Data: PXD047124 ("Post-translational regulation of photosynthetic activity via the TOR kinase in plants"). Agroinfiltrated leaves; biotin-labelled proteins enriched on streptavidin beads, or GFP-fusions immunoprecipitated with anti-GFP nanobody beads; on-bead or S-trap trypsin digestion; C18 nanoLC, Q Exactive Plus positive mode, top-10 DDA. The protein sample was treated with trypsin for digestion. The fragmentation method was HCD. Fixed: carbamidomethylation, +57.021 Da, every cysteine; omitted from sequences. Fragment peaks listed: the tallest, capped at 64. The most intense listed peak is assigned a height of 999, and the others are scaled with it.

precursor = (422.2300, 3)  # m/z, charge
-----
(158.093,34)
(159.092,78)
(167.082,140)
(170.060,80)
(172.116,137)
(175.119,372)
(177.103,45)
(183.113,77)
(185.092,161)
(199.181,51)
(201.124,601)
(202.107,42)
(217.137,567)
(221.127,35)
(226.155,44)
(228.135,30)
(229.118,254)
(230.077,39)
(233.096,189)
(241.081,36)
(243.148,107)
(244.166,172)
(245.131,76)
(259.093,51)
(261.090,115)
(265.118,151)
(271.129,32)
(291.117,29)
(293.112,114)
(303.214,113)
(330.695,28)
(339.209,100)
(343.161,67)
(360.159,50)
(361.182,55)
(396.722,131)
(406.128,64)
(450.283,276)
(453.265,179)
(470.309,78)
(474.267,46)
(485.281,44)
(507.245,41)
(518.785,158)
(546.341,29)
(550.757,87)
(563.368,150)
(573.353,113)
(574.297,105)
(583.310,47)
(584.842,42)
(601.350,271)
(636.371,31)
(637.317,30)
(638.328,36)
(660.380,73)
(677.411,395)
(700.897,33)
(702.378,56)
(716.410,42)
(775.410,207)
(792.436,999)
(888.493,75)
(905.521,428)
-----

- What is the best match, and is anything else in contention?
  VEMIDNLFKR [99%]

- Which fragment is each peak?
  792.436 y6 | 201.124 a2 | 217.137 MI-CO internal | 905.521 y7 | 677.411 y5 | 175.119 y1 | 450.283 y3 | 229.118 b2 | 775.410 y6-NH3 | 233.096 EM-CO internal | 453.265 y7++ | 518.785 y8++ | 563.368 y4 | 396.722 y6++ | 261.090 EM internal | 303.214 y2 | 574.297 y9-H2O++ | 339.209 y5++ | 245.131 MI internal | 888.493 y7-NH3 | 660.380 y5-NH3 | 343.161 IDN internal | 360.159 b3 | 583.310 y9++ | 230.077 DN internal | 158.093 y1-NH3 | 228.135 NL internal | 546.341 y4-NH3 | 330.695 y5-NH3++

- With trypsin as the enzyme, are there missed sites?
  Number missed: 1, directly after K9.